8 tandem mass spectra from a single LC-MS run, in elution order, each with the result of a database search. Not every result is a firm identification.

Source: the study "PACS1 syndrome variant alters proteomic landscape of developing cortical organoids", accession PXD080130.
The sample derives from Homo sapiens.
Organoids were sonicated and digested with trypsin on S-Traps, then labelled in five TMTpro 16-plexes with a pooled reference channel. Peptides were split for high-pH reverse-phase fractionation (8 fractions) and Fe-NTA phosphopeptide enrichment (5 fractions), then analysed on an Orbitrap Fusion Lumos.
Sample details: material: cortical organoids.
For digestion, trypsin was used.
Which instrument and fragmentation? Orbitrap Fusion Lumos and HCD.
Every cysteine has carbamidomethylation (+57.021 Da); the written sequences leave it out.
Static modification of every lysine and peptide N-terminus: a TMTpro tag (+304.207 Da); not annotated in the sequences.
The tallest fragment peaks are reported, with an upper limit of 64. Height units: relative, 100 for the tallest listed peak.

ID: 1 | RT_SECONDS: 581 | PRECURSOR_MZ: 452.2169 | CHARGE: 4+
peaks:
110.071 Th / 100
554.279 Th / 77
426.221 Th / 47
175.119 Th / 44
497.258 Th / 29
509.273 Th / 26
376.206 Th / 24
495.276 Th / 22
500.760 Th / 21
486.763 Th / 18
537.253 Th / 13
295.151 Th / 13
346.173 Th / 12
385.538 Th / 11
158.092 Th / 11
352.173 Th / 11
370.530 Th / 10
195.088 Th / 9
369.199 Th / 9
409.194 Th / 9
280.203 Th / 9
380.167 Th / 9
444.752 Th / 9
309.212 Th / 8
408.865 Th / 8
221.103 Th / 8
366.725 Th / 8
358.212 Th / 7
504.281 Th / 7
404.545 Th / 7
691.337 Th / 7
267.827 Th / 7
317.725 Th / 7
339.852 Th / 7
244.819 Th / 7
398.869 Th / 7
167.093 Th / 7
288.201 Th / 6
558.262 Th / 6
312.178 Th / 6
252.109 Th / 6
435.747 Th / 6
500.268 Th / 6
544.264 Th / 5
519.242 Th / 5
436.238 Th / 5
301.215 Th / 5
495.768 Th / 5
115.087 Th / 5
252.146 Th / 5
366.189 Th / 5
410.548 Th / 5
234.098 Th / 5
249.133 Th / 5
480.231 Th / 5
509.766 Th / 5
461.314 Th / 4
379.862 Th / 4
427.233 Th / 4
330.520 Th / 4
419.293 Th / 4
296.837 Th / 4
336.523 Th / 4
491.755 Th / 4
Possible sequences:
- RRDS[+79.9663]SEHGAGGHR	50%
- RRDSS[+79.9663]EHGAGGHR	50%
Same sequence; the site is what is uncertain.
Ions assigned (first sequence):
imm(H): 110.071
y_6: 554.279
y_4: 426.221
y_1: 175.119
y_5: 497.258
b_6-H3PO4^2: 509.273
y_6-NH3: 537.253
y_2-NH3: 295.151
y_7^2: 346.173
y_1-NH3: 158.092
y_3-NH3: 352.173
internal HG: 195.088
y_3: 369.199
y_4-NH3: 409.194
b_5-H3PO4^2: 444.752
b_2^2: 309.212
b_3^2: 366.725
b_3-NH3^2: 358.212
y_7: 691.337
b_3^3: 244.819
internal HG-CO: 167.093
b_6^2: 558.262
y_2: 312.178
internal GGH: 252.109
y_5^2: 249.133
y_5-NH3: 480.231
b_1: 461.314

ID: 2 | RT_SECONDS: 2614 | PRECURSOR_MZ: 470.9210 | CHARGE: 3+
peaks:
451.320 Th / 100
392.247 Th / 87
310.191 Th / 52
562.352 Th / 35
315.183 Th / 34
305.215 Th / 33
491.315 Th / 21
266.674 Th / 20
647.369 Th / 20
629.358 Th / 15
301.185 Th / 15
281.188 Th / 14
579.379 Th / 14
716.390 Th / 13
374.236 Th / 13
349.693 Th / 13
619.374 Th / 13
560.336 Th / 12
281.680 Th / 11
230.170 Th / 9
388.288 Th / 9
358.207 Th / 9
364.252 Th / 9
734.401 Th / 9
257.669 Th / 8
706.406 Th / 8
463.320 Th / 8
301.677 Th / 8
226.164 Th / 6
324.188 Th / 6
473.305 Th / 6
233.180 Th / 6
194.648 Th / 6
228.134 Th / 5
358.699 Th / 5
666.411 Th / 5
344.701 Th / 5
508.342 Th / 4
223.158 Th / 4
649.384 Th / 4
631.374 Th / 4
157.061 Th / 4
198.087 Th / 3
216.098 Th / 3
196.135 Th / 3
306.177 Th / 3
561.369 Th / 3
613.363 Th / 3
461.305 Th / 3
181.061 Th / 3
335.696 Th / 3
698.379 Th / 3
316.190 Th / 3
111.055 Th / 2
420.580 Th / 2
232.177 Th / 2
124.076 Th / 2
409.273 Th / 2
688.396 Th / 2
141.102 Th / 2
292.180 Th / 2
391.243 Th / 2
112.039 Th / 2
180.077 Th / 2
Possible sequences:
- SVS[+79.9663]SSQK	85%
- SVSS[+79.9663]SQK	10%
Same sequence; the site is what is uncertain.
Monoisotopic mass: 1409.7413 Da
Precursor mass error: -0.1 ppm
Ions assigned (first sequence):
y_1: 451.320
b_1: 392.247
y_2-NH3: 562.352
intact tag: 305.215
b_2: 491.315
b_4-H3PO4: 647.369
y_2: 579.379
b_3-H3PO4: 560.336
y_2-NH3^2: 281.680
a_1: 364.252
b_5-H3PO4: 734.401
a_2: 463.320
y_1^2: 226.164
b_2-H2O: 473.305
y_3: 666.411
y_3-NH3: 649.384
internal SQ-H2O: 198.087
internal SQ: 216.098
y_2-H2O: 561.369

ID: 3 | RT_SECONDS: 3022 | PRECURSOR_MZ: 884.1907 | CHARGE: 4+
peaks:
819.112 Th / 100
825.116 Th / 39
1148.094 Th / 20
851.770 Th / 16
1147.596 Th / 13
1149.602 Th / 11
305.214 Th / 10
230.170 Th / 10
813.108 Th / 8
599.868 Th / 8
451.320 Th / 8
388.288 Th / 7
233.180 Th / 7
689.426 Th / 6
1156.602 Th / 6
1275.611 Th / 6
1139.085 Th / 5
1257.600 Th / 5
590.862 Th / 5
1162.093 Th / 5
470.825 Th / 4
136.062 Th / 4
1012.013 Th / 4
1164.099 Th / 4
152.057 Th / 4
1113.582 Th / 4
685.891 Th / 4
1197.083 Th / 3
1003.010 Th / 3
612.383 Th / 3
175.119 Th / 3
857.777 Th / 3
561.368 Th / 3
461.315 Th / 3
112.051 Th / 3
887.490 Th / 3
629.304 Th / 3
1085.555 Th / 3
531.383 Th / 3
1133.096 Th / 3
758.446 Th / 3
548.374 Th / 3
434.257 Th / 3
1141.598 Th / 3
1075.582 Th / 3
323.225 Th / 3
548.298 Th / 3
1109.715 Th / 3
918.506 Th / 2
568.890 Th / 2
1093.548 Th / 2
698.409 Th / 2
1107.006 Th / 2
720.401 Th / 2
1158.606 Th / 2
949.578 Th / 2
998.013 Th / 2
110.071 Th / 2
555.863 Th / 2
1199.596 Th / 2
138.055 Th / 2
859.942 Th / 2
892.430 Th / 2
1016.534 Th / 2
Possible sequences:
- ENQSEGKGSDS[+79.9663]DSEGDNPEKK	30%
- ENQSEGKGS[+79.9663]DSDSEGDNPEKK	30%
- ENQSEGKGSDSDS[+79.9663]EGDNPEKK	25%
Same sequence; the site is what is uncertain.
Ions assigned (first sequence):
intact tag: 305.214
y_1: 451.320
y_5^2: 612.383
b_1: 434.257
b_2: 548.298
y_4: 1109.715
y_7^2: 698.409
b_16-H3PO4^2: 1107.006
b_5: 892.430

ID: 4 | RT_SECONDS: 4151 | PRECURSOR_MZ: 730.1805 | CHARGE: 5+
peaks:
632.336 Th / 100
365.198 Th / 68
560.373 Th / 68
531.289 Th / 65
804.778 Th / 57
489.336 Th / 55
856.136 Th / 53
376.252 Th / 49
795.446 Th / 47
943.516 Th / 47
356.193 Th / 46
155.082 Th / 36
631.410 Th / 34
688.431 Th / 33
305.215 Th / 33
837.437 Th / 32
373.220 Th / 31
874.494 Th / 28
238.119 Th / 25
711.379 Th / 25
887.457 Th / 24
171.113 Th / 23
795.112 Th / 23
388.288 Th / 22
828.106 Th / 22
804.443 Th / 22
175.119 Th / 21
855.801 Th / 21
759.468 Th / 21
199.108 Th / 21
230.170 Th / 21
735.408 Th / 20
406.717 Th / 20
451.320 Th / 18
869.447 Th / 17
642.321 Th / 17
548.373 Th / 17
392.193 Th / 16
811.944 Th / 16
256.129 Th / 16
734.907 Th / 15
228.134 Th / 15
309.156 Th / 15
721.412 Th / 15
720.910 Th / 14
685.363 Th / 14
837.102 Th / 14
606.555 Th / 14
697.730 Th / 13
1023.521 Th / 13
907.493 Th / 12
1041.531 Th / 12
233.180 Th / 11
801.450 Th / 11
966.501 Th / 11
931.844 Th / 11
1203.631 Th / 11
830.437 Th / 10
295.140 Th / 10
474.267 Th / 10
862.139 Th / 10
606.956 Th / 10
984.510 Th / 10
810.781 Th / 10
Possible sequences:
- ALAAGADS[+79.9663]PKTEEARPSPAPGPGTPTGTPTR	90%
- ALAAGADSPKTEEARPS[+79.9663]PAPGPGTPTGTPTR	5%
Same sequence; the site is what is uncertain.
Monoisotopic mass: 3645.8649 Da
Precursor mass error: +0.3 ppm
Ions assigned (first sequence):
y_6: 632.336
y_7^2: 365.198
b_3: 560.373
y_5: 531.289
b_2: 489.336
b_1: 376.252
b_8-H3PO4: 943.516
y_3-NH3: 356.193
internal PG: 155.082
b_4: 631.410
b_5: 688.431
intact tag: 305.215
b_19^3 isotope: 837.437
y_3: 373.220
b_7: 874.494
internal SPA-H2O: 238.119
y_7-H2O: 711.379
y_9: 887.457
internal TP-CO: 171.113
y_1: 175.119
b_6: 759.468
internal TP: 199.108
y_8-H2O^2: 406.717
b_20^3: 869.447
internal SPA: 256.129
internal PGPG: 309.156
b_19^3: 837.102
y_11-H2O: 1023.521
y_11: 1041.531
y_10-H2O: 966.501
y_8: 830.437
y_4: 474.267
y_10: 984.510

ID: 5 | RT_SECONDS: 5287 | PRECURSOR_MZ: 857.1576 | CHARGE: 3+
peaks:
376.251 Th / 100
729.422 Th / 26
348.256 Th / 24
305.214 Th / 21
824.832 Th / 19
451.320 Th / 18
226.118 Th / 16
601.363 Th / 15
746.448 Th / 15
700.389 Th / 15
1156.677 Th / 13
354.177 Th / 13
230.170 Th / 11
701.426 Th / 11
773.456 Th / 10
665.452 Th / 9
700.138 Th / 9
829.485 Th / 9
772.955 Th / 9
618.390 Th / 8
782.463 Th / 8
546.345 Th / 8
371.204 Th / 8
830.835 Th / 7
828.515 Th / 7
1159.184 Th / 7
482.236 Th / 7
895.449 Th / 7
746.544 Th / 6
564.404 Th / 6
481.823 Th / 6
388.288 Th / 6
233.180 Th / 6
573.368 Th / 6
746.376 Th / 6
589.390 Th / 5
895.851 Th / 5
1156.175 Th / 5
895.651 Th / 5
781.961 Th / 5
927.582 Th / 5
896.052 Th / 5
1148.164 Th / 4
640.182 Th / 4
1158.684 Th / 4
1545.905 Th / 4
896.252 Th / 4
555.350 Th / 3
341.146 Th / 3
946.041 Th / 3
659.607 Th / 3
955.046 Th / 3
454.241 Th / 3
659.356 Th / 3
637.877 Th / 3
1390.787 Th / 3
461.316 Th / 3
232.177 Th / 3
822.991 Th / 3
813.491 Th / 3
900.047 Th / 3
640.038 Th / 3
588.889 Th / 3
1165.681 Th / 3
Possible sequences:
- RKS[+79.9663]ELPQDVYTIK	90%
Monoisotopic mass: 2568.4498 Da
Precursor mass error: +0.4 ppm
Ions assigned:
intact tag: 305.214
y_1: 451.320
b_8-H3PO4^2 isotope: 773.456
y_3: 665.452
b_8-H3PO4^2: 772.955
b_4-H3PO4^2: 546.345
y_4: 828.515
y_2: 564.404
b_3-H3PO4^2: 481.823
y_5: 927.582
b_1: 461.316

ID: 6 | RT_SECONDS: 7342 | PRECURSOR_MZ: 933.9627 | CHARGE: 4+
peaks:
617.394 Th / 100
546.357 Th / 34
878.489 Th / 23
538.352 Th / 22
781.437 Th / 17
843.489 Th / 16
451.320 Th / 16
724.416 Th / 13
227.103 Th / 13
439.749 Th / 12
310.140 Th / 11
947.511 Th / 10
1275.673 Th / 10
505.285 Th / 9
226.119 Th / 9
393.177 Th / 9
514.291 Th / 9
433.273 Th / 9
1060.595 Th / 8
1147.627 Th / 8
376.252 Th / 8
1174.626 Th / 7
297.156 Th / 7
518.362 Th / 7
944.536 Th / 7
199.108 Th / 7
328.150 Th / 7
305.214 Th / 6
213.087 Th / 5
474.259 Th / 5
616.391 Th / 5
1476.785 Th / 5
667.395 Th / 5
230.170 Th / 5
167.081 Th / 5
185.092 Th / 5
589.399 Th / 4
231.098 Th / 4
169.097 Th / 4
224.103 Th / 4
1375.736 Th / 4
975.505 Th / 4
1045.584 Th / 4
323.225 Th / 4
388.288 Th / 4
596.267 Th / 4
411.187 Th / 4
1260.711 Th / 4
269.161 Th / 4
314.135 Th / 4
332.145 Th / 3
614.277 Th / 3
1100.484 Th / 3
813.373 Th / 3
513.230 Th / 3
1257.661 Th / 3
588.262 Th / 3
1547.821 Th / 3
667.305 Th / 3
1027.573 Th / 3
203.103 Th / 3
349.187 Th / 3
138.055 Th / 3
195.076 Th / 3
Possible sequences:
- AGLAPETTETPAGASETAQATDLSLS[+79.9663]PGGESK	99%
Monoisotopic mass: 3731.8276 Da
Precursor mass error: -1.6 ppm
Ions assigned:
b_4: 617.394
b_3: 546.357
y_6: 878.489
y_2: 538.352
y_5: 781.437
b_6: 843.489
y_1: 451.320
y_4: 724.416
internal PE: 227.103
y_6^2: 439.749
internal PET-H2O: 310.140
y_7-H3PO4: 947.511
b_10: 1275.673
internal PAG: 226.119
b_2: 433.273
y_8-H3PO4: 1060.595
y_9-H3PO4: 1147.627
b_1: 376.252
b_9: 1174.626
internal PAGA: 297.156
a_3: 518.362
b_7: 944.536
internal TP: 199.108
internal PET: 328.150
intact tag: 305.214
internal ET-H2O: 213.087
y_7-H3PO4^2: 474.259
y_12-H3PO4: 1476.785
y_3: 667.395
internal TT-H2O: 185.092
a_4: 589.399
internal ET: 231.098
internal AP: 169.097
y_11-H3PO4: 1375.736
b_8: 1045.584
y_10-H3PO4: 1260.711
internal ETT-H2O: 314.135
internal ETT: 332.145
internal PAGASE: 513.230
b_10-H2O: 1257.661
y_13-H3PO4: 1547.821
b_8-H2O: 1027.573
internal TT: 203.103

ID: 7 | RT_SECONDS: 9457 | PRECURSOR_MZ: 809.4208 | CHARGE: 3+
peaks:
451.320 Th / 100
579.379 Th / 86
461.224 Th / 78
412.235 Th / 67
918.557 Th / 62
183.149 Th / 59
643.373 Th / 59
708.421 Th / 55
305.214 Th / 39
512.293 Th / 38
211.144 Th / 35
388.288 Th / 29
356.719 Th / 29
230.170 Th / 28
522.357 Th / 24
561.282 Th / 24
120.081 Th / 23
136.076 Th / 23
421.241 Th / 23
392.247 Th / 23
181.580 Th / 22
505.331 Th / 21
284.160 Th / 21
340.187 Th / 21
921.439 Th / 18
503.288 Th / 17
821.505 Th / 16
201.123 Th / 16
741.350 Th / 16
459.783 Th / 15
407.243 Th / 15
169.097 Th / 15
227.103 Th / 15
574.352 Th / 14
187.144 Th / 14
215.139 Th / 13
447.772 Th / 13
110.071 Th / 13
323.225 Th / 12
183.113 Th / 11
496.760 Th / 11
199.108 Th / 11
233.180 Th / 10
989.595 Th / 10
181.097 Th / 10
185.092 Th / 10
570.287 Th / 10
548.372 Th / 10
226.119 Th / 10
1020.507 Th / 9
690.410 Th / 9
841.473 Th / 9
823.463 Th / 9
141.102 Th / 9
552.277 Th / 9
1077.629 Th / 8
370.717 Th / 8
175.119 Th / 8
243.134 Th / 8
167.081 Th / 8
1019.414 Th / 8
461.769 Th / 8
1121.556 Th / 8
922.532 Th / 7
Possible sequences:
- SLS[+79.9663]S[+79.9663]PTVTLSAPLEGAK	98%
Monoisotopic mass: 2425.2404 Da
Precursor mass error: +0.1 ppm
Ions assigned:
y_1: 451.320
y_3: 579.379
y_6: 918.557
y_4: 708.421
intact tag: 305.214
y_2: 522.357
b_1: 392.247
b_2: 505.331
internal PLE: 340.187
y_5: 821.505
b_4-H3PO4: 741.350
y_6^2: 459.783
b_3-H3PO4: 574.352
y_7: 989.595
y_4-H2O: 690.410
b_6-H2O: 1019.414

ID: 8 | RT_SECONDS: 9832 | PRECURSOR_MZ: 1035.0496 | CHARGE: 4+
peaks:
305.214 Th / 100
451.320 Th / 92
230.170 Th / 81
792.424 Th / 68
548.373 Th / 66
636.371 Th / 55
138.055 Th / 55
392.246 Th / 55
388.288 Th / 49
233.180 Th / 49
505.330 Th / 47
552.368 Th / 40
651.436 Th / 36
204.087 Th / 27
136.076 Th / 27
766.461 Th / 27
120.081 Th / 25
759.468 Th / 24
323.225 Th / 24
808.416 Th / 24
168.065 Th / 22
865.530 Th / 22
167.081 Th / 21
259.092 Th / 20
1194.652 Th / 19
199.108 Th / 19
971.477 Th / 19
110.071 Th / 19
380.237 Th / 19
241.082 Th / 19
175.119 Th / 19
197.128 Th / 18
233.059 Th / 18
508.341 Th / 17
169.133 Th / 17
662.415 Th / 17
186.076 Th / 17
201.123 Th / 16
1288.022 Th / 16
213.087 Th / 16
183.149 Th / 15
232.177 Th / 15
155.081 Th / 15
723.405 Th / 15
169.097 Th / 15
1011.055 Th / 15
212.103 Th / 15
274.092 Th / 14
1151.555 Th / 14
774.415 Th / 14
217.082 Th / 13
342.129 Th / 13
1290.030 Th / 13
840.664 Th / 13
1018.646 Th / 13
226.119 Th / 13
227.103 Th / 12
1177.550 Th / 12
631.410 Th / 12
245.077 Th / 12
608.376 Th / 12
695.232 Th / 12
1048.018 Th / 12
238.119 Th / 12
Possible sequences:
- SLMSS[+79.9663]PEDLTKDFEELKAEEVDVTK	75%
- SLMSSPEDLT[+79.9663]KDFEELKAEEVDVTK	15%
Same sequence; the site is what is uncertain.
Ions assigned (first sequence):
intact tag: 305.214
y_1: 451.320
b_5-H3PO4: 792.424
b_3: 636.371
b_1: 392.246
b_2: 505.330
y_2: 552.368
y_3: 651.436
y_4: 766.461
imm(F): 120.081
y_5: 865.530
y_8: 1194.652
b_4: 723.405
internal PED: 342.129
a_3: 608.376